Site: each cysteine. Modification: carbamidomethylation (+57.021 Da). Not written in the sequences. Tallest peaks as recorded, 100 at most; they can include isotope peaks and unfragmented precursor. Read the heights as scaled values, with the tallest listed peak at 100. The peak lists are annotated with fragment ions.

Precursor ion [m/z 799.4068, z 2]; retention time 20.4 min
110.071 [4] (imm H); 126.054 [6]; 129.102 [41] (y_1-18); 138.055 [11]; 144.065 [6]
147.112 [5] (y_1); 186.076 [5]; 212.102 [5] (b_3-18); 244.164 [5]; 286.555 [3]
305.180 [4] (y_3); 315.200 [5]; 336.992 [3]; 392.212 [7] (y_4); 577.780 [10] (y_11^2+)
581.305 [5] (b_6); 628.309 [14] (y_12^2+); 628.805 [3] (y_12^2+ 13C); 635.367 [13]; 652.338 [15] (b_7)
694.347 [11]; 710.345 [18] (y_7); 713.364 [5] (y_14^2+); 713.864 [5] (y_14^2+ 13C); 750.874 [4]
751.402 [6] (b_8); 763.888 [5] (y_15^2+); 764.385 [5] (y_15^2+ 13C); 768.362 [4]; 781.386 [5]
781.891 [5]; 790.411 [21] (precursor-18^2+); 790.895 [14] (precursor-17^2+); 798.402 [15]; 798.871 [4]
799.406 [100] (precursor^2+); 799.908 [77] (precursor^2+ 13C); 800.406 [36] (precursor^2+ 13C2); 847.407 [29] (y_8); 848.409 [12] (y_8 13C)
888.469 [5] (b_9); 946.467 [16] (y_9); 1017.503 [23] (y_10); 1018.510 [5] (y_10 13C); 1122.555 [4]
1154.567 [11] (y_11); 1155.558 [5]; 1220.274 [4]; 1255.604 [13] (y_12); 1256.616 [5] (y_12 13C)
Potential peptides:
#1 ATGITHAVHGNFSGTK (confidence 0.99)
PTMs: none; Elemental formula: C69H108N22O22; Theoretical neutral mass: 1596.8009 Da; Precursor mass error: -1.1 ppm; Matched intensity: 81%; Bond coverage: 11 of 15; From protein: Splicing factor 3B subunit 3 (A0A7M6URF9); Location: 11-26; Taxon: Nasonia vitripennis; Order not fixed by the main ion series: G3-I4, G10-F12, G14-T15

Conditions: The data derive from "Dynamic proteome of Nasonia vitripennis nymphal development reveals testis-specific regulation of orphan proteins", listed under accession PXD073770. Material from Nasonia vitripennis was analysed. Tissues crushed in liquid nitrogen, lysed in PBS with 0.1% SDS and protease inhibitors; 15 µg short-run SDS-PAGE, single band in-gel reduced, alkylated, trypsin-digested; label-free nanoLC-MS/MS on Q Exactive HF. The proteins had been digested by trypsin. Measurements were performed with Q Exactive HF as the instrument.